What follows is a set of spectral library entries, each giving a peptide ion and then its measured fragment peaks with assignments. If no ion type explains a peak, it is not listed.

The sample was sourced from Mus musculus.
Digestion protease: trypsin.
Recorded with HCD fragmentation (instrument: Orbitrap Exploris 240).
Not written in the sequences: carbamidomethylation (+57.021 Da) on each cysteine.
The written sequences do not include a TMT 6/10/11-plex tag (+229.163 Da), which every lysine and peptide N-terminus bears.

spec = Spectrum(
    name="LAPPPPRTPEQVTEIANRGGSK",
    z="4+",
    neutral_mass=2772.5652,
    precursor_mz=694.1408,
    ions=[(230.166,85,"intact tag"),(315.255,17,"a1"),(343.249,57,"b1"),(376.270,15,"y1"),(386.290,12,"a2"),(414.285,100,"b2"),(479.799,13,"b7^2"),(516.303,18,"y8^2"),(520.321,9,"y3"),(572.305,9,"y14^3"),(577.342,36,"y4"),(631.346,9,"y10^2"),(643.366,11,"b10^2"),(680.881,9,"y11^2"),(689.880,8,"parent-NH3^4"),(707.398,8,"b11^2"),(707.895,8,"b11^2 13C"),(744.906,10,"y12^2"),(745.409,14,"y12^2 13C"),(755.070,18,"y19^3"),(756.928,10,"b12^2"),(757.428,11,"b12^2 13C"),(787.420,84,"y20^3"),(798.946,7,"b13-NH3^2"),(811.101,36,"y21^3"),(830.452,9,"y6-NH3"),(857.953,33,"y14^2"),(871.969,18,"b14^2"),(908.475,13,"y15^2"),(964.030,9,"b16^2"),(1026.541,13,"y17-NH3^2"),(1075.063,10,"y18-NH3^2"),(1075.563,15,"y18-NH3^2 13C"),(1132.109,8,"y19^2")]
)
Reliability: confident

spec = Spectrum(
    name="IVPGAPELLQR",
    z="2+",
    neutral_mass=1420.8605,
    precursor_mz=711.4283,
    ions=[(112.085,4,"imm. R-NH3"),(155.079,4,"internal-PG"),(158.090,3,"y1-NH3"),(175.116,26,"y1"),(199.104,4,"internal-PE-CO"),(226.115,6,"internal-PGA"),(227.099,16,"internal-PE"),(230.166,75,"intact tag"),(286.147,5,"y2-NH3"),(303.172,4,"y2"),(315.254,38,"a1"),(340.181,11,"internal-PEL"),(343.249,62,"b1"),(399.228,3,"y3-NH3"),(414.321,12,"a2"),(416.255,4,"y3"),(442.316,46,"b2"),(452.207,6,"internal-PGAPE"),(453.265,6,"internal-PELL"),(529.337,17,"y4"),(565.288,8,"internal-PGAPEL"),(581.320,4,"internal-PELLQ"),(596.389,7,"b4"),(639.430,8,"a5"),(667.424,29,"b5"),(738.401,6,"y6-NH3"),(755.428,12,"y6"),(826.464,4,"y7"),(883.483,11,"y8"),(893.516,20,"b7"),(963.509,12,"y9-NH3"),(980.535,100,"y9"),(1006.596,8,"b8"),(1079.603,42,"y10")]
)
Reliability: confident

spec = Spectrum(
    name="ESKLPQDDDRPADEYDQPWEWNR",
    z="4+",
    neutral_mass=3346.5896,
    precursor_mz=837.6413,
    ions=[(136.074,37,"imm. Y"),(159.089,32,"imm. W"),(175.116,40,"y1"),(230.166,64,"intact tag"),(256.140,15,"internal-PW-CO"),(272.131,28,"y2-NH3"),(284.134,19,"internal-PW"),(331.213,20,"a1"),(359.208,15,"b1"),(402.248,30,"b3^2"),(413.177,15,"internal-PWE"),(440.217,15,"internal-DRPA"),(444.205,15,"y6^2"),(458.790,67,"b4^2"),(475.233,43,"y3"),(548.291,30,"b10^3"),(571.342,22,"b6^2"),(604.273,25,"y4"),(628.856,43,"b7^2"),(642.662,34,"b13^3"),(685.673,31,"b14^3"),(686.368,65,"b8^2"),(743.880,23,"b9^2"),(744.379,27,"b9^2 13C"),(778.370,80,"b16^3"),(790.348,16,"y5"),(813.415,43,"b10-NH3^2"),(821.055,30,"b17^3"),(887.399,81,"y6"),(931.401,49,"y14^2"),(963.488,15,"b13^2"),(988.911,33,"y15^2"),(997.451,38,"y7-H2O"),(998.437,45,"y7-NH3"),(1015.455,100,"y7"),(1058.472,16,"b22^3"),(1167.048,25,"b16^2"),(1422.583,40,"y10"),(1705.698,20,"y13")]
)
Reliability: confident